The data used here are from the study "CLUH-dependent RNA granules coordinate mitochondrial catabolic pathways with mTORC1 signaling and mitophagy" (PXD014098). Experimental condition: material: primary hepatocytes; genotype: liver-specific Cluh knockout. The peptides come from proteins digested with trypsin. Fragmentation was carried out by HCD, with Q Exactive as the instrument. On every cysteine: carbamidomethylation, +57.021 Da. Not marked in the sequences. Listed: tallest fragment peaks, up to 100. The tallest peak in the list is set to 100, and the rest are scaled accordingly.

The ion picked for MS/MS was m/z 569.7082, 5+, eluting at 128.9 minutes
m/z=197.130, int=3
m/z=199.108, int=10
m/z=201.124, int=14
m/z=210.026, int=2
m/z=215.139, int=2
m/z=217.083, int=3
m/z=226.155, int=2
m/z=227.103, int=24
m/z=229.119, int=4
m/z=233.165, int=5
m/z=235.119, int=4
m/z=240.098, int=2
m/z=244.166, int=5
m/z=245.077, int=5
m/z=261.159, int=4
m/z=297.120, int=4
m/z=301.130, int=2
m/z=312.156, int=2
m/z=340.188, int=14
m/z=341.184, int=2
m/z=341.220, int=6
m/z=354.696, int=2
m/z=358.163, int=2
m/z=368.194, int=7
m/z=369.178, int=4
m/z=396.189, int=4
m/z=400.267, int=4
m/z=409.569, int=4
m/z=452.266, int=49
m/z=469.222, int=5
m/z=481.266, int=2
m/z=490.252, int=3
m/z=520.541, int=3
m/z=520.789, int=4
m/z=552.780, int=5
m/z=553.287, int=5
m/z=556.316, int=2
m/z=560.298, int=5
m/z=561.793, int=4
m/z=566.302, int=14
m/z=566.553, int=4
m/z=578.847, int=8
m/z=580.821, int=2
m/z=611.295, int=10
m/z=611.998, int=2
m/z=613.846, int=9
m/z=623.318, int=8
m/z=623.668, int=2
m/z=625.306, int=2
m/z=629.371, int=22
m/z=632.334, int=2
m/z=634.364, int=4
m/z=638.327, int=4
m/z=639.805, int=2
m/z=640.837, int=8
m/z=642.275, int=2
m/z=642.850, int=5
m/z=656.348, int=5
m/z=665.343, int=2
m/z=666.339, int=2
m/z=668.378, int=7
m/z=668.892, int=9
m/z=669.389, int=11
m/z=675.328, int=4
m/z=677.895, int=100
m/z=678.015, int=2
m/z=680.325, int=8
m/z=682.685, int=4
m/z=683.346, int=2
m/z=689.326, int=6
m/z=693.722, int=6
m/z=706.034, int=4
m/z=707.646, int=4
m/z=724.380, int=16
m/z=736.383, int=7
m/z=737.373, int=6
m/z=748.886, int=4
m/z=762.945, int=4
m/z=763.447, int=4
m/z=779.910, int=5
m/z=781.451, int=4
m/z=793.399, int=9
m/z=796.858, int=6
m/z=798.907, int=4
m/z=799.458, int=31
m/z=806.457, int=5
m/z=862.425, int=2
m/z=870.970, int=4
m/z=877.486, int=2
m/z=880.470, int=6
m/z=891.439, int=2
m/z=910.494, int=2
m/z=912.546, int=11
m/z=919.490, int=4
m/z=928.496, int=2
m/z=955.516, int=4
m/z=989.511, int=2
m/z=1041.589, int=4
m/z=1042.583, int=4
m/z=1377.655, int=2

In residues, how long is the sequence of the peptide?
27 amino acid residues.

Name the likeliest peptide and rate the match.
1. APHYPGIGPVDESGIPTAIRTTVDRPK: 0.99

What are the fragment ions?
y(12)(2+) (677.895), y(12)(3+) (452.266), y(11)(2+) (629.371), p-NH3(5+) (566.302), int(TV) (201.124), y(12)-NH3(2+) (669.389), int(PT) (199.108), y(12)-H2O(2+) (668.892), b(8) (793.399), y(10)(2+) (578.847), b(14)-H2O(2+) (680.325), b(7) (736.383), b(14)(2+) (689.326), y(15)(2+) (806.457), b(4) (469.222), b(11)(2+) iso1 (553.287), y(2) (244.166), int(DE) (245.077), b(11)(2+) (552.780), int(GPVD) (369.178), y(14)(2+) iso1 (763.447), y(3) (400.267), int(PH) (235.119), y(17)-H2O(2+) (919.490), y(16)(2+) (870.970), y(8)-NH3 (955.516), y(14)(2+) (762.945), int(ES) (217.083), int(PV) (197.130), y(2)-H2O (226.155), int(HY) (301.130), int(PHYPGI) (665.343), b(6)(2+) (312.156), y(17)(2+) (928.496), b(10) (989.511), b(14) (1377.655)

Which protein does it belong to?
Sorbin and SH3 domain-containing protein 2 (Sorbs2, Q3UTJ2), residues 169 to 195.

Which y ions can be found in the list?
y2, y3, y10, y11, y12, y14, y15, y16 and y17.